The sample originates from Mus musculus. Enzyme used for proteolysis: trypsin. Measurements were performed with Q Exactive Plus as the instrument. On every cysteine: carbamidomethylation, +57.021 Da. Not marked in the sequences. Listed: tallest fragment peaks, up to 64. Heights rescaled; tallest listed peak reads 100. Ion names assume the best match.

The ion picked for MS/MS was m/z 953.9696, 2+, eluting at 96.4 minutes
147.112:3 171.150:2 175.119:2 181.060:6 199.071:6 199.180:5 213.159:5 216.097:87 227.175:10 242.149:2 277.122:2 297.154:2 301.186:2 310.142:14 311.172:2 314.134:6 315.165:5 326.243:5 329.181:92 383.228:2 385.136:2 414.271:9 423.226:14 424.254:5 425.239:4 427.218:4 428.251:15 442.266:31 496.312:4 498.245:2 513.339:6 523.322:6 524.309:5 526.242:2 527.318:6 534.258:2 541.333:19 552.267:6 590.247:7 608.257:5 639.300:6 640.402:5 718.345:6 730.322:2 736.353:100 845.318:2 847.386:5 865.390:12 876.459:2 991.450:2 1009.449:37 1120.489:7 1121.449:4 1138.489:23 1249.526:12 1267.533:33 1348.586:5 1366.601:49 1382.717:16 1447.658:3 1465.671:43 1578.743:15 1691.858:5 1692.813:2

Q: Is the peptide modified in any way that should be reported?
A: Yes. Modification(s): dioxidation on M16.

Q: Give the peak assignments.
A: 147.112 y1 +K, 310.142 y2 +M(+31.99), 423.226 y3 +L, 552.267 y4 +E, 639.300 y5 +S, 736.353 y6 +P, 865.390 y7 +E, 1009.449 y9 +GS, 1138.489 y10 +E, 1267.533 y11 +E, 1366.601 y12 +V, 1465.671 y13 +V, 1578.743 y14 +I, 216.097 b2 +SQ, 329.181 b3 +L, 442.266 b4 +I, 541.333 b5 +V, 640.402 b6 +V, 534.258 y4-H2O, 718.345 y6-H2O, 847.386 y7-H2O, 1120.489 y10-H2O, 1249.526 y11-H2O, 1348.586 y12-H2O, 1447.658 y13-H2O, 199.071 b2-NH3, 311.172 b3-H2O, 424.254 b4-H2O, 425.239 b4-NH3, 523.322 b5-H2O, 524.309 b5-NH3, 301.186 a3, 414.271 a4, 513.339 a5, 199.180 int LI-CO, 213.159 int IV, 227.175 int LI, 242.149 int QL, 277.122 int LM(+31.99), 314.134 int SEP, 326.243 int LIV, 427.218 int PSEL, 590.247 int PSELM(+31.99)

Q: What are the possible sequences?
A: SQLIVVEEGSEPSELM(+31.99)K (confidence 90%)

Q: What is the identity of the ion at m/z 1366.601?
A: m/z 1366.601, ion y12, the last 12 residues (VEEGSEPSELMK), charge 1+.

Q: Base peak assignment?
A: At m/z 736.353 the ion is y6, which denotes the last 6 residues (PSELMK), charge 1+.

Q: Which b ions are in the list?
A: b2, b3, b4, b5 and b6.

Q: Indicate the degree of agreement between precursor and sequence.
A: That is an error of +0.3 ppm, since the calculated m/z is 953.9693.